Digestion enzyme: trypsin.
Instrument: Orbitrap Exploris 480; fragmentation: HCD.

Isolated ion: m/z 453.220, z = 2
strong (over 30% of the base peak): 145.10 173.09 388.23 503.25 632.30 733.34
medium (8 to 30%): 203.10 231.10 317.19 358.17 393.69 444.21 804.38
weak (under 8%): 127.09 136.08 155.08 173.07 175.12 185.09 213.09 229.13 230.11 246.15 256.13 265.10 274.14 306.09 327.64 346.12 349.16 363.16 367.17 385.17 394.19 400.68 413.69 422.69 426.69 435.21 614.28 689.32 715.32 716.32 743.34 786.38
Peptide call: TATEDAAAR
P(correct): 99%
Theoretical neutral mass: 904.4250 Da
Cleavages seen: 8 of 8
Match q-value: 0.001
Observed mass: 904.425 Da
Termini: one end was not made by the enzyme
Residues the ladder does not order: none
Peaks accounted for:
m/z 145.10: a2+
m/z 155.08: b2-H2O+
m/z 173.09: b2+
m/z 175.12: y1+
m/z 203.10: internal-TE-CO
m/z 213.09: internal-TE-H2O
m/z 229.13: y2-NH3+
m/z 231.10: internal-TE
m/z 246.15: y2+
m/z 256.13: b3-H2O+
m/z 274.14: b3+
m/z 317.19: y3+
m/z 346.12: internal-TED
m/z 358.17: y7-H2O++
m/z 367.17: y7++
m/z 388.23: y4+
m/z 393.69: y8-H2O++
m/z 444.21: precursor-H2O++
m/z 503.25: y5+
m/z 614.28: y6-H2O+
m/z 632.30: y6+
m/z 715.32: y7-H2O+
m/z 716.32: y7-NH3+
m/z 733.34: y7+
m/z 804.38: y8+